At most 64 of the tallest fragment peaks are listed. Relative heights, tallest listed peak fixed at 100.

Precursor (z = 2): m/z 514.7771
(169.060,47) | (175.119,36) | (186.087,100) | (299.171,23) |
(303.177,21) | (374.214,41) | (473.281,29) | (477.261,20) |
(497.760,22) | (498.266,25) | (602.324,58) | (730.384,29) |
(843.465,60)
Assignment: GQLQEVAQR
Est. probability: 99%
Other possibilities: -
PTMs: none
Chemical formula: C42H73N15O15
Calculated mass: 1027.5411 Da
Precursor mass error: -1.4 ppm
Bond coverage: 7 of 8
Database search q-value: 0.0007
Residues whose order the peaks leave open: G1-Q2
Fragment matches:
  186.087 b2
  843.465 y7
  602.324 y5
  169.060 b2-NH3
  374.214 y3
  175.119 y1
  730.384 y6
  473.281 y4
  299.171 b3
  303.177 y2
  477.261 y8-H2O++

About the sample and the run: Recorded for this sample: material: biological traces on historical clothing; extract: SDS-PAGE single band, trypsin digest. Digestion of the proteins employed trypsin. Tandem mass spectra were obtained on Orbitrap Astral.